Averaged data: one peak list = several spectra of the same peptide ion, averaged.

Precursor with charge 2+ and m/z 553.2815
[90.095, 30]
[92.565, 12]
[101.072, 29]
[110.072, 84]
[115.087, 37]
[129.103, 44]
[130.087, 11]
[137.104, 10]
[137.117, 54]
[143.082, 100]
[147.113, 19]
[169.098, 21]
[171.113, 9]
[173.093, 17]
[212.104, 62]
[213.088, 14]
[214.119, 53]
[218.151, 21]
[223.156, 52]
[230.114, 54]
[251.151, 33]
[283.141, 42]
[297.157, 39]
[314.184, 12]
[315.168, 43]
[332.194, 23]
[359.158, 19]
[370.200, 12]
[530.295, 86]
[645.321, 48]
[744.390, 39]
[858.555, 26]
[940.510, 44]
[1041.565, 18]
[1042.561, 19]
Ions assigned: y1-H2O (129.103), y1-NH3 (130.087), y1 (147.113), y2 (218.151), int(PNA) (283.141), y3-H2O (314.184), y3-NH3 (315.168), y3 (332.194), y5 (530.295), y6 (645.321), y7 (744.390), y9-H2O (940.510)
Best candidate: M[Oxidation]TLVDTPNAK (0.99)
Chemical formula: C46H80N12O17S; Calculated monoisotopic mass: 1104.5485 Da; Bond coverage: 6 of 9; Order not shown by the fragments: M1-L3, T6-P7

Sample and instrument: The sample derives from Escherichia coli. Precursor fragmentation: HCD.